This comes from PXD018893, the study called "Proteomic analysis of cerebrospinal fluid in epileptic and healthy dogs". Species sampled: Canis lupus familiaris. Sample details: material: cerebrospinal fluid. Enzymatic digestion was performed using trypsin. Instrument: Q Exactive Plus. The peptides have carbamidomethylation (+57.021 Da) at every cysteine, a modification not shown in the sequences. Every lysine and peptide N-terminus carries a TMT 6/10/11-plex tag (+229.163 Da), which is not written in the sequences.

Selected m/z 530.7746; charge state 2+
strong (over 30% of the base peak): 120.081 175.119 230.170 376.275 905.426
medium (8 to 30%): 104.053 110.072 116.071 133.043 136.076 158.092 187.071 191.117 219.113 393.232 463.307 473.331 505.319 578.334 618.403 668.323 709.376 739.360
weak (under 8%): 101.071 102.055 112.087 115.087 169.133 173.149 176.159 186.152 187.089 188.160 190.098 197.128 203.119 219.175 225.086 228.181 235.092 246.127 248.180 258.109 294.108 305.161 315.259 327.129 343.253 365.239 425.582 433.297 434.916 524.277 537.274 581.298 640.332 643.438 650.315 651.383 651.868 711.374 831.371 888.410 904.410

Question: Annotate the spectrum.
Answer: 175.119: y1, 537.274: y5, 393.232: b1, 524.277: b2, 581.298: b3, 668.323: b4, 739.360: b5, 158.092: y1-17, 305.161: y2-17, 650.315: b4-18, 365.239: a1, 640.332: a4, 104.053: imm. M, 112.087: imm. R-17, 120.081: imm. F, 136.076: imm. Y, 230.170: tag ion

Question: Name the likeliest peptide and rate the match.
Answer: YMGSAFR
Estimated confidence: 98%